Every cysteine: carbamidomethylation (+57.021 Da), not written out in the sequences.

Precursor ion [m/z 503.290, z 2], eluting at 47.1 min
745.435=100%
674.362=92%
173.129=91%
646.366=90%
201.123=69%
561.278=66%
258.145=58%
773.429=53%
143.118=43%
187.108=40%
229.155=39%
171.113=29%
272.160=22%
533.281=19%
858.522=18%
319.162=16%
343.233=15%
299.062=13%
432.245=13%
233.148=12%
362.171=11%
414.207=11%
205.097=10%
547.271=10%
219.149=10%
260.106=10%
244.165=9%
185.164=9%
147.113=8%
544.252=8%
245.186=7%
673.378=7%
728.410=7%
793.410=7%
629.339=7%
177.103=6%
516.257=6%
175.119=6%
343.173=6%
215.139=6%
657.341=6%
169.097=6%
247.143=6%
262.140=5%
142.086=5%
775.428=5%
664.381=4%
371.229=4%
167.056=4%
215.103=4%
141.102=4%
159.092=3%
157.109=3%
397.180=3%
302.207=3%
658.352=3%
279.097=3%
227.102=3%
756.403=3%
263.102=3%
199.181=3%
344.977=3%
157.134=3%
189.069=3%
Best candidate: RGEAFIVIT (0.98)
Explained intensity: 41%
Bonds covered: 5 of 8
Source protein: Plasma membrane ATPase (MMYC01_206915, A0A175VWV0)
Protein positions: 253-261
Taxon: Madurella mycetomatis
Measured neutral mass: 1004.565 Da
Specificity: one end was not made by the enzyme
Identified fragments: 233.148 is y2 +IT; 343.173 is b3 +RGE; 414.207 is b4 +A; 561.278 is b5 +F; 674.362 is b6 +I; 773.429 is b7 +V; 215.139 is y2-H2O; 397.180 is b4-NH3; 544.252 is b5-NH3; 657.341 is b6-NH3; 756.403 is b7-NH3; 533.281 is a5; 646.366 is a6; 745.435 is a7

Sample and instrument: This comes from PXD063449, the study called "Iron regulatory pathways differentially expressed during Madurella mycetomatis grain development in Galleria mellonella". Material from Madurella mycetomatis was analysed. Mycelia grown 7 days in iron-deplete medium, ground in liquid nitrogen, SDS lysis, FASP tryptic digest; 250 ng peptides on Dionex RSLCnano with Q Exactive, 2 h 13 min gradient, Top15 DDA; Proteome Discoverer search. The sample: strain: MM55; material: mycelia; treatment: iron limitation; time: 7 days; medium: iron-deplete yeast nitrogen base with glucose and glutamine, pH 6.5; extract: SDS lysate, FASP tryptic digest. Digestion: trypsin. MS/MS on Q Exactive, fragmentation by HCD.